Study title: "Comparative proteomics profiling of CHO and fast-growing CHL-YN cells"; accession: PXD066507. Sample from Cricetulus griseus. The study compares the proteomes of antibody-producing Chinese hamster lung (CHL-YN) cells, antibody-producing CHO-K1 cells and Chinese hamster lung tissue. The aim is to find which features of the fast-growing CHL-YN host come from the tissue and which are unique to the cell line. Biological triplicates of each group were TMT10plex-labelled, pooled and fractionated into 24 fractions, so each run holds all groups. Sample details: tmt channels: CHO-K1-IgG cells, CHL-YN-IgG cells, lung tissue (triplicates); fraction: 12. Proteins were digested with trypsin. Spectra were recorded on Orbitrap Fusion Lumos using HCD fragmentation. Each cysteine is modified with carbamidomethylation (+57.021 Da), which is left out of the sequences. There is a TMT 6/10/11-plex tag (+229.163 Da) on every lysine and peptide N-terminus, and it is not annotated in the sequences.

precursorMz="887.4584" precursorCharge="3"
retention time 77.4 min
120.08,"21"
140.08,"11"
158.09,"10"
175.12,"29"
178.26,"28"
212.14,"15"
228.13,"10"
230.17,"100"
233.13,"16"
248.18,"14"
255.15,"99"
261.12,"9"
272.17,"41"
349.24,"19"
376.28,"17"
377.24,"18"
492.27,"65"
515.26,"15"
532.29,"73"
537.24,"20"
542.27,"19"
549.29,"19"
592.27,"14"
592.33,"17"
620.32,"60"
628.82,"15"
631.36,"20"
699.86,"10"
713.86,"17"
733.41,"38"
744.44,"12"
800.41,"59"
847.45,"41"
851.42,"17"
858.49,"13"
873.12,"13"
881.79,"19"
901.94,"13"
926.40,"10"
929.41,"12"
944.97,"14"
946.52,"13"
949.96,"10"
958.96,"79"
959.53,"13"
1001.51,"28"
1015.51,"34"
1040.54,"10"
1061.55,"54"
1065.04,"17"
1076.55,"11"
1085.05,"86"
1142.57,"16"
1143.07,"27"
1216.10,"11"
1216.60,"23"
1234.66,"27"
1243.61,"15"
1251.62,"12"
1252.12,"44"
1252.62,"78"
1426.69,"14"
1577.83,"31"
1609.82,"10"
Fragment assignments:
m/z 175.12: y(1)
m/z 272.17: y(2)
m/z 532.29: y(4)
m/z 631.36: y(5)
m/z 744.44: y(6)
m/z 858.49: y(7)
m/z 959.53: y(8)
m/z 1234.66: y(10)
m/z 1577.83: y(13)
m/z 1085.05: y(19)^2
m/z 1142.57: y(20)^2
m/z 377.24: b(1)
m/z 492.27: b(2)
m/z 549.29: b(3)
m/z 620.32: b(4)
m/z 733.41: b(5)
m/z 847.45: b(6)
m/z 946.52: b(7)
m/z 1426.69: b(11)
m/z 158.09: y(1)-NH3
m/z 255.15: y(2)-NH3
m/z 515.26: y(4)-NH3
m/z 1076.55: y(19)-NH3^2
m/z 349.24: a(1)
m/z 592.33: a(4)
m/z 881.79: precursor-NH3^3
m/z 228.13: internal-LN
m/z 233.13: internal-PY-CO
m/z 261.12: internal-PY
m/z 120.08: Imm-F
m/z 230.17: tag ion
m/z 1143.07: y(20)^2 isotope
Candidates, best first: {"FDGALNVDLTEFQTNLVPYPR plus a sodium ion in place of a proton (+21.982 Da), site not determined": "90%"}
Precursor neutral mass: 2659.353 Da